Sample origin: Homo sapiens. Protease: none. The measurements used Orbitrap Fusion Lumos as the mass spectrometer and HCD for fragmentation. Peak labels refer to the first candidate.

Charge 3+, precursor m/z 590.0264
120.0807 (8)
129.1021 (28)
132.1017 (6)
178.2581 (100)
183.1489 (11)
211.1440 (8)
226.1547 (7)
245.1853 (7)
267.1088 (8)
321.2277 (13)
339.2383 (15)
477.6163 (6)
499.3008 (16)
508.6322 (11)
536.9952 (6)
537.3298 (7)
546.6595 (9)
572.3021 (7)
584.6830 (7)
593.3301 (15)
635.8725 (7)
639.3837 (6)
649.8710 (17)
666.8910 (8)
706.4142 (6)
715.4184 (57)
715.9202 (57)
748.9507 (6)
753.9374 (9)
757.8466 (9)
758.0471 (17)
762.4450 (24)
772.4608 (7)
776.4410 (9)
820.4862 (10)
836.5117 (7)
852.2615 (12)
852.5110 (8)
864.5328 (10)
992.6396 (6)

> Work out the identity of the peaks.
132.1017,y1
245.1853,y2
639.3837,y6
776.4410,y7
666.8910,y12++
715.4184,y13++
820.4862,y15++
226.1547,b2
339.2383,b3
864.5328,b8
762.4450,b14++
706.4142,y13-H2O++
321.2277,b3-H2O
753.9374,b14-NH3++
120.0807,immonium F
715.9202,y13++ M+1

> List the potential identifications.
KPLPPLAFKHTVGHII
Confidence: very strong, 99%

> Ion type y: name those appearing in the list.
y1, y2, y6, y7, y12, y13 and y15.

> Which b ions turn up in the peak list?
b2, b3, b8 and b14.

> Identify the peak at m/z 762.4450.
Peak at m/z 762.4450, assigned b14++: the first 14 residues (KPLPPLAFKHTVGH), charge 2+.